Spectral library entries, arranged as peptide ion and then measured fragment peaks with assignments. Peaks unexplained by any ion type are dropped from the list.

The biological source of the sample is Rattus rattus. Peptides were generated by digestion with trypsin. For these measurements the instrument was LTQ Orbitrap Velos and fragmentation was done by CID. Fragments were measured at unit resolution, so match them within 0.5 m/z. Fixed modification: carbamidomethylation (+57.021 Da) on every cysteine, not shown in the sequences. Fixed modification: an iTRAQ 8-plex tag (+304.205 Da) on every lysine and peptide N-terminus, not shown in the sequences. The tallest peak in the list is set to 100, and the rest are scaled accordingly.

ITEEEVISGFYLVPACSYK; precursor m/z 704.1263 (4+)
418.36 19 b_1
451.39 42 y_1
452.39 9 y_1+i
515.40 93 y_6^2
564.94 60 y_7^2
614.38 14 y_2
621.40 15 y_8^2
623.09 23 b_9-H2O^2
632.33 10 b_9^2
776.65 35 y_10^2
787.15 39 b_11^2
805.21 100 y_11^2
843.45 32 b_12^2
848.73 53 y_12^2
861.57 11 y_4
893.00 19 b_13^2
904.96 25 y_13^2
906.57 39 b_5
907.61 21 b_5+i
1005.61 57 b_6
1006.63 27 b_6+i
1029.61 65 y_6
1030.65 27 y_6+i
1118.70 8 b_7
Assignment confidence: 0.99

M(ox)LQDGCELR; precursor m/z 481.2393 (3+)
175.10 4 y_1
226.74 12 b_1^2
288.26 7 y_2
347.30 19 b_3^2
375.18 5 y_6^2
417.29 9 y_3
433.40 5 b_5^2
439.38 13 y_7^2
452.27 100 b_1
453.30 19 b_1+i
495.86 19 y_8^2
565.35 24 b_2
566.36 3 b_2+i
577.41 12 y_4
578.34 4 y_4+i
634.33 27 y_5
635.33 6 y_5+i
693.43 7 b_3
731.39 10 y_6-H2O
749.39 63 y_6
750.38 17 y_6+i
877.43 6 y_7
990.55 2 y_8
Assignment confidence: 0.99

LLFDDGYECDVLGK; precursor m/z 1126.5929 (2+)
390.33 36 a_1
418.28 100 b_1
419.32 14 b_1+i
621.47 5 y_3
720.64 3 y_4
793.60 3 b_4
908.68 16 b_5
909.64 5 b_5+i
995.52 4 y_6
1287.69 3 y_8
1327.61 3 y_9-NH3
1328.75 3 y_9-NH3+i
1344.57 12 y_9
1345.76 9 y_9+i
1459.80 8 y_10
1532.79 5 b_10
1533.88 5 b_10+i
1574.81 4 y_11
1744.90 8 b_12
1746.04 5 b_12+i
1834.89 4 y_13
1836.04 4 y_13+i
Assignment confidence: 0.99

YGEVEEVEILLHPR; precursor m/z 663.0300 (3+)
272.30 38 y_2
409.35 100 y_3
468.28 14 b_1
505.38 12 y_4-NH3
522.38 95 y_4
523.37 18 y_4+i
525.45 6 b_2
617.46 8 y_5-H2O
620.22 42 b_8^2
626.45 7 a_3
635.52 100 y_5
636.48 17 y_5+i
676.75 34 b_9^2
724.43 10 b_10-H2O^2
748.53 59 y_6
753.55 37 b_4
858.38 25 b_12^2
864.46 9 b_5-H2O
877.61 86 y_7
878.66 17 y_7+i
882.53 30 b_5
976.65 17 y_8
1011.52 71 b_6
1012.58 19 b_6+i
1239.70 37 b_8
1240.74 10 b_8+i
1352.72 20 b_9
1353.87 6 b_9+i
1578.93 11 b_11
1579.81 11 b_11+i
Assignment confidence: 0.99